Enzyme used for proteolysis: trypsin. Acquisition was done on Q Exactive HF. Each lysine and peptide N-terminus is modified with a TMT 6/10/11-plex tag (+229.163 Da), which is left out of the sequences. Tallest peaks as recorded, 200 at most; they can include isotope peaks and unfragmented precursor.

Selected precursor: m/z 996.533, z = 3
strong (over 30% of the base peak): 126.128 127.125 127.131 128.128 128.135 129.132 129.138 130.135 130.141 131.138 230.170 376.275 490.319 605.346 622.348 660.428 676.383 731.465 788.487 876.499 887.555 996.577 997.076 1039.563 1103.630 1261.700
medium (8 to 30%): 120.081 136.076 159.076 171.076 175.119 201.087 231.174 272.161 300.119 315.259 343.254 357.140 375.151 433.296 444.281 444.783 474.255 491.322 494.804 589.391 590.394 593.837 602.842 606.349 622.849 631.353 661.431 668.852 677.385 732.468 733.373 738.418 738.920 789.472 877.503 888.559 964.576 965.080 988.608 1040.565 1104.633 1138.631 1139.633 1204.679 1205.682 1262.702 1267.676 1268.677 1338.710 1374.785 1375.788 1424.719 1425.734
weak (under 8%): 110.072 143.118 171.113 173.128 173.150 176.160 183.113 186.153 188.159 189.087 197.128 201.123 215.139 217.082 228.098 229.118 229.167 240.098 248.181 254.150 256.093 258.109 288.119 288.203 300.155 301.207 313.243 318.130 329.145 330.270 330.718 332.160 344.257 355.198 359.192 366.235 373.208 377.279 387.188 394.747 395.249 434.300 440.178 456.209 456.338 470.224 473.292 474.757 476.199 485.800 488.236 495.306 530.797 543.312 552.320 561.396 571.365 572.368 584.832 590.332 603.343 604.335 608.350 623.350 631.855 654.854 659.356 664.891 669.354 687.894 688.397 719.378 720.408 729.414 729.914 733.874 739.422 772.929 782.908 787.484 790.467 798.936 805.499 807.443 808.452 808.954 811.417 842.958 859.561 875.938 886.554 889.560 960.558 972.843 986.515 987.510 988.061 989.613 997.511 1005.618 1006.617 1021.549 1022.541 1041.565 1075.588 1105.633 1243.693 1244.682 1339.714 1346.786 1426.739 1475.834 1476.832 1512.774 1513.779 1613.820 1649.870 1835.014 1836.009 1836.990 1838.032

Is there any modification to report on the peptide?
Negative.

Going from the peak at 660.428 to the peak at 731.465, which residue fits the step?
Taking the difference yields 71.037, in agreement with alanine (A), residue mass 71.037.

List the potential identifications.
IFVAAGVTDTGLTSSAEVYSIADNK
Chance of being right: 99%

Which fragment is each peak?
120.081 imm(F); 126.128 tag reporter; 127.125 tag reporter; 127.131 tag reporter; 128.128 tag reporter; 128.135 tag reporter; 129.132 tag reporter; 129.138 tag reporter; 130.135 tag reporter; 130.141 tag reporter; 131.138 tag reporter; 136.076 imm(Y); 143.118 internal VA-CO; 159.076 internal TG; 171.076 internal TS-H2O; 171.113 internal VA; 173.128 internal VT-CO; 183.113 internal VT-H2O; 189.087 internal TS; 197.128 internal LT-H2O; 201.087 internal AE; 201.123 internal VT; 215.139 internal LT; 217.082 internal TD; 229.118 internal EV; 230.170 tag ion; 231.174 tag ion 13C; 254.150 internal TGL-H2O; 272.161 internal TGL; 288.119 internal SAE; 300.119 internal TDT-H2O; 300.155 internal AEV; 315.259 a1; 318.130 internal TDT; 343.254 b1; 344.257 b1 13C; 359.192 internal GLTS; 373.208 internal TGLT; 375.151 internal TDTG; 376.275 y1; 377.279 y1 13C; 387.188 internal DTGL; 473.292 y2-NH3; 490.319 b2; 491.322 b2 13C; 561.396 a3; 589.391 b3; 590.394 b3 13C; 605.346 y3; 606.349 y3 13C; 659.356 y4-NH3; 660.428 b4; 661.431 b4 13C; 676.383 y4; 677.385 y4 13C; 731.465 b5; 732.468 b5 13C; 788.487 b6; 789.472 y5; 790.467 y5 13C; 859.561 a7; 876.499 y6; 877.503 y6 13C; 887.555 b7; 888.559 b7 13C; 889.560 b7 13C2; 988.608 b8; 989.613 b8 13C; 1021.549 y7-H2O; 1022.541 y7-H2O 13C; 1039.563 y7; 1040.565 y7 13C; 1041.565 y7 13C2; 1103.630 b9; 1104.633 b9 13C; 1105.633 b9 13C2; 1138.631 y8; 1139.633 y8 13C; 1204.679 b10; 1205.682 b10 13C; 1243.693 b11-H2O; 1244.682 b11-H2O 13C; 1261.700 b11; 1262.702 b11 13C; 1267.676 y9; 1268.677 y9 13C; 1338.710 y10; 1339.714 y10 13C; 1346.786 a12; 1374.785 b12; 1375.788 b12 13C; 1425.734 y11; 1426.739 y11 13C; 1475.834 b13; 1476.832 b13 13C; 1512.774 y12; 1513.779 y12 13C; 1613.820 y13
Likely also present: LLDNWDSLGTTLGK (2+), giving 433.296 y2; 456.338 b2; 571.365 b3; 805.499 y6; 986.515 b6; 1005.618 y8